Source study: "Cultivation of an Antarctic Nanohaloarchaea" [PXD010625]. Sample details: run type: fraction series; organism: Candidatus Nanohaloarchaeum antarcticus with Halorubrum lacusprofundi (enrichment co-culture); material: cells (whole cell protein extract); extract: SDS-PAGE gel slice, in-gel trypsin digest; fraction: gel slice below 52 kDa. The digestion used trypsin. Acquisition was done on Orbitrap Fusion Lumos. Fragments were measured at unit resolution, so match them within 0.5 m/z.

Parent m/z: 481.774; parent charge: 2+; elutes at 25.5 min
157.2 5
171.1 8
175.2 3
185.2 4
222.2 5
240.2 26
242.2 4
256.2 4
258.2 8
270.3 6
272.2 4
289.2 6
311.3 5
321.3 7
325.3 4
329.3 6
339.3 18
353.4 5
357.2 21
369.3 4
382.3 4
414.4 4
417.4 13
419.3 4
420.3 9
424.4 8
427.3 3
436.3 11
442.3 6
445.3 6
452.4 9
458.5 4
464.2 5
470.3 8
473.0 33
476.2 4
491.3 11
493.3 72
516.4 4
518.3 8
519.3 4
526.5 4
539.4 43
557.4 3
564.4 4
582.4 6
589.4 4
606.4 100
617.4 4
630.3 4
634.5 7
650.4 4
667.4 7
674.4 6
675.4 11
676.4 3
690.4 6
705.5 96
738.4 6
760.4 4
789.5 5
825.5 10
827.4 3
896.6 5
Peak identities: 175.2 = y1+ +R | 289.2 = y3+ +GG | 436.3 = y4+ +F | 493.3 = y5+ +G | 606.4 = y6+ +I | 705.5 = y7+ +V | 417.4 = y8++ +K | 258.2 = b2+ +EK | 357.2 = b3+ +V | 470.3 = b4+ +I | 674.4 = b6+ +GF | 157.2 = y1-H2O+ | 272.2 = y3-NH3+ | 419.3 = y4-NH3+ | 476.2 = y5-NH3+ | 589.4 = y6-NH3+ | 240.2 = b2-H2O+ | 339.3 = b3-H2O+ | 452.4 = b4-H2O+ | 329.3 = a3+ | 442.3 = a4+ | 473.0 = prec-H2O++
ID: EKVIGFGGR
Estimated confidence: confident, 99%
Modified residues: none | Monoisotopic mass: 961.5345 Da | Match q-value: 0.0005 | Residues the ladder does not order: none